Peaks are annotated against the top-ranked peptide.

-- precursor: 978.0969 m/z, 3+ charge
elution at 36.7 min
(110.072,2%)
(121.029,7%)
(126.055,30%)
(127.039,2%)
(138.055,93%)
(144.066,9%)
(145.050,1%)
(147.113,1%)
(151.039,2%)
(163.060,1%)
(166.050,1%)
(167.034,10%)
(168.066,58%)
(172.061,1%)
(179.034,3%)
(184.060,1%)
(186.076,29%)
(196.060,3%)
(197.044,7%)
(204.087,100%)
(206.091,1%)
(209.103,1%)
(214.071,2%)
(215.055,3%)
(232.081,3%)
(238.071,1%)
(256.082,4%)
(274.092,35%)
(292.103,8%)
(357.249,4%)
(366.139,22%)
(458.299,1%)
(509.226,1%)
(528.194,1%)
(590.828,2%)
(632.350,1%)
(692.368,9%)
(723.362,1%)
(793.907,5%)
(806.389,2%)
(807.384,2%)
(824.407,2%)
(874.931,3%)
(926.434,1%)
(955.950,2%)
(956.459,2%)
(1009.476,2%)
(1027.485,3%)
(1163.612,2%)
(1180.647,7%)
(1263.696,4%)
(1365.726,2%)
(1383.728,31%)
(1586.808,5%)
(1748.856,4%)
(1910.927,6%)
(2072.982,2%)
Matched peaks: y1 (147.113), y3 (357.249), y4 (458.299), b2 (209.103), b4 (509.226), b6 (723.362), b7 (824.407), b7-H2O (806.389), b7-NH3 (807.384), HexNAc fragment oxonium (138.055), HexNAc fragment oxonium (144.066), HexNAc-2H2O oxonium (168.066), HexNAc-H2O oxonium (186.076), HexNAc oxonium (204.087), NeuAc-H2O oxonium (274.092), NeuAc oxonium (292.103), HexHexNAc oxonium (366.139), Hex2HexNAc oxonium (528.194), Y0^2 (590.828), Y1^2 (692.368), Y2^2 (793.907), Y3^2 (874.931), Y0 (1180.647), Y1 (1383.728), Y2 (1586.808), Y3 (1748.856), Y4 (1910.927), Y5 (2072.982), Imm-H (110.072)
Suggested sequence: HAN(+1751.62)WTLTPLK (prob. 0.90)
Modifications: an N-glycan of composition HexNAc4Hex4NeuAc1 on N3 | Elemental formula: C122H194N20O62 | Calculated monoisotopic mass: 2931.2642 Da | Precursor mass error: +1.6 ppm | Explained intensity: 81% | Protein match: Serum paraoxonase/arylesterase 1 (PON1, P27169) | Species: Homo sapiens | Precursor neutral mass: 2931.269 Da | Order not shown by the fragments: H1-A2, N3-W4, T5-L6, P8-L9

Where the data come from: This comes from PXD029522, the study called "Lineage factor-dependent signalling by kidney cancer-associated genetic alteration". The sample was obtained from Homo sapiens. Conditions of this sample: material: cells; health: clear cell renal cell carcinoma; treatment: anti-PAX8 pull-down. Enzyme used for proteolysis: trypsin. Peptides were fragmented with HCD and the spectra were recorded on Q Exactive.